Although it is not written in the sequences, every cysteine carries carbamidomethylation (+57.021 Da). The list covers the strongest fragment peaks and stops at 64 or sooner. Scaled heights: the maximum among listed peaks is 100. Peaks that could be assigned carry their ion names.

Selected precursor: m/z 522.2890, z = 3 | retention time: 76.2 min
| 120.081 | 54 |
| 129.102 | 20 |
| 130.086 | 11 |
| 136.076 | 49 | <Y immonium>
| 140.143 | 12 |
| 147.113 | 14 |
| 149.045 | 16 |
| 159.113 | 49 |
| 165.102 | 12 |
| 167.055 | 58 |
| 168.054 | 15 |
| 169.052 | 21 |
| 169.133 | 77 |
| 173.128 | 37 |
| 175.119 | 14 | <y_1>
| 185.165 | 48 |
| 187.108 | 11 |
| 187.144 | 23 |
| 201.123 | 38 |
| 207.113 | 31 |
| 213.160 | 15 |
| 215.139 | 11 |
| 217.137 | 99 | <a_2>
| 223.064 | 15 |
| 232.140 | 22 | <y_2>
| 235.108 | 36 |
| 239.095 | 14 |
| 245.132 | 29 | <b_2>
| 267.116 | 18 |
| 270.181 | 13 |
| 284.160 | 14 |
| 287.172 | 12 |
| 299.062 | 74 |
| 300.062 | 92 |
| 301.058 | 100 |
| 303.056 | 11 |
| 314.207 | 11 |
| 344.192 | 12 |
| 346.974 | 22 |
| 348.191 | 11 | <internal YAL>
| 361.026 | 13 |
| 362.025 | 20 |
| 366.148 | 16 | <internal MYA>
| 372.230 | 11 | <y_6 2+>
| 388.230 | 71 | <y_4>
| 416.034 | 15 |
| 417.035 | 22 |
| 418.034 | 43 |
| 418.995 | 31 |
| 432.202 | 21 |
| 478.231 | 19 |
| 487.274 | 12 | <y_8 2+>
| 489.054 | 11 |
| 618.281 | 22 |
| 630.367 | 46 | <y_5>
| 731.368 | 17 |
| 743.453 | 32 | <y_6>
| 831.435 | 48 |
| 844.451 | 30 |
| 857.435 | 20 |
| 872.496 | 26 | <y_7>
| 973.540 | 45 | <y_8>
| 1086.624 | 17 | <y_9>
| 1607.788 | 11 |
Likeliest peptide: IMYALTEIK[GG]GVGR (confidence 99%)
Modifications: a diglycine remnant of ubiquitin on K9
Monoisotopic mass: 1563.8443 Da
Precursor mass error: +0.6 ppm
Explained intensity: 27%
Backbone bonds with an ion: 9 of 12
Protein: 40s ribosomal protein s18 (A0A0F7SU66)
Location: 87-99
Observed mass: 1563.845 Da

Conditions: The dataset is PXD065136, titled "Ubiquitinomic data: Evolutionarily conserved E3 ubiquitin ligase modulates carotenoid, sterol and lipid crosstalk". Taxonomy: Phaffia rhodozyma. Sample details: strain: CBS 6938; material: cells; time: 12 h culture; extract: K-ε-GG ubiquitin remnant peptide enrichment. The proteins underwent trypsin digestion. MS/MS on Q Exactive HF-X, fragmentation by HCD.